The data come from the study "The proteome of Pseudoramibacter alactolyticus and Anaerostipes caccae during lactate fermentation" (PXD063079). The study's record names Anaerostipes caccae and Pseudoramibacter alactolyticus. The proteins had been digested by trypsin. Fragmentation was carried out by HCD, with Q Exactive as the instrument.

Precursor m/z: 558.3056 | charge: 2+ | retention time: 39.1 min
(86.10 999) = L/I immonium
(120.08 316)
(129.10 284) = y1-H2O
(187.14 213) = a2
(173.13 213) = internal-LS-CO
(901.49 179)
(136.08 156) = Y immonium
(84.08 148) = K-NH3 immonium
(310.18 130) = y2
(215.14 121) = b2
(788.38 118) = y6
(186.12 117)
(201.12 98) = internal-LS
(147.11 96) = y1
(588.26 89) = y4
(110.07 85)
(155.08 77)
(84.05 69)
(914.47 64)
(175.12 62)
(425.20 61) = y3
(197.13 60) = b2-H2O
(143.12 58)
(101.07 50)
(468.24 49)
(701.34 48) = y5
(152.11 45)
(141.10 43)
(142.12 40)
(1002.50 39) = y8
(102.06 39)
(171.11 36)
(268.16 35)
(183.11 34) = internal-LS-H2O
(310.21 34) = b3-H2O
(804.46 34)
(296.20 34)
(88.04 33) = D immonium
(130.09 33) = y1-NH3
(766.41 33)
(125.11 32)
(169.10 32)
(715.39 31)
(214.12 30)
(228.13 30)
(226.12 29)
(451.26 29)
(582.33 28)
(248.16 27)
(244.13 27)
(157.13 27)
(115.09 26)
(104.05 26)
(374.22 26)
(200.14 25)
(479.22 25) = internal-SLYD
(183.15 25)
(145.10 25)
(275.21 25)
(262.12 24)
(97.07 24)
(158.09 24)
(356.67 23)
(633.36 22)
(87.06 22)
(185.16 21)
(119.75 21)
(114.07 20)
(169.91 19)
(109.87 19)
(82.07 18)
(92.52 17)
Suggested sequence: LTLSLYDYK
Probability: 99%
Lower-ranked matches: nothing close
Modifications: none | Calculated monoisotopic mass: 1114.5910 Da | Precursor error: +5.0 ppm | Intensity explained: 58% | Bond coverage: 8 of 8 | Source protein: Ribonuclease H (rnhA, B0MJK6) | Residues: 360-368 | Species: Anaerostipes caccae | Neutral mass: 1114.597 Da | Stretches of unproven order: none